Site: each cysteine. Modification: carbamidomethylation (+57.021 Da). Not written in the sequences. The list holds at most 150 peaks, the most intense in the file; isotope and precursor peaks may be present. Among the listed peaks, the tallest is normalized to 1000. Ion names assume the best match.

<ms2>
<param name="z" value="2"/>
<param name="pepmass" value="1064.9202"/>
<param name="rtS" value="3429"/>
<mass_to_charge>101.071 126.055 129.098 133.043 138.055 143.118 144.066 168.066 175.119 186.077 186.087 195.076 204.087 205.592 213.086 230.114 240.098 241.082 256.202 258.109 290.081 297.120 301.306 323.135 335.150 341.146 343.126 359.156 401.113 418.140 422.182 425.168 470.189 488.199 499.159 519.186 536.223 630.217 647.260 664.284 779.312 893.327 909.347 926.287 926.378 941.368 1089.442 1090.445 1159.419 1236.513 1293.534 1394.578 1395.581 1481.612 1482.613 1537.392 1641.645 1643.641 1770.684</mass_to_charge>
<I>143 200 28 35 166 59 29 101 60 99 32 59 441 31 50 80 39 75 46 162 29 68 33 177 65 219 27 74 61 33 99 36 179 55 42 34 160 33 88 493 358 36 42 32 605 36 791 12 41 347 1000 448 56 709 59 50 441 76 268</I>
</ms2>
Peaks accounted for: 175.119 (y1); 335.150 (y2); 422.182 (y3); 536.223 (y4); 664.284 (y5); 779.312 (y6); 926.378 (y7); 1089.442 (y8); 1236.513 (y9); 1293.534 (y10); 1394.578 (y11); 1481.612 (y12); 1641.645 (y13); 1770.684 (y14); 359.156 (b3); 488.199 (b4); 893.327 (b8); 909.347 (y7-NH3); 941.368 (y15-NH3²⁺); 213.086 (b2-H2O); 341.146 (b3-H2O); 470.189 (b4-H2O); 630.217 (b5-H2O); 230.114 (internal-TQ); 240.098 (internal-QE-H2O); 258.109 (internal-QE); 290.081 (internal-EC); 418.140 (internal-QEC); 519.186 (internal-TQEC); 101.071 (imm Q); 133.043 (imm C(cam)); 1090.445 (y8 13C); 1395.581 (y11 13C); 1482.613 (y12 13C)
Suggested sequence: ETQECSTGFYFDQNSCR
Estimated confidence: 95%
Elemental formula: C87H125N25O34S2; Calculated mass: 2127.8262 Da; Intensity explained: 78%; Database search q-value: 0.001; Source protein: Uncharacterized protein LOC408666 (408666, A0A7M7M3X6); Position in protein: 251-267; Neutral mass: 2127.826 Da; Residues whose order the peaks leave open: E1-Q3

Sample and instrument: Taxon: Apis mellifera. Crude venom squeezed from glands and reservoirs into water; reduced, alkylated, trypsin-digested, desalted on C18; nano-LC on Acclaim PepMap C18 (123 min gradient) with Q Exactive HF-X, label-free data-dependent acquisition. Experimental condition: material: crude venom. Peptides were produced with trypsin as the protease. Instrument = Q Exactive HF-X.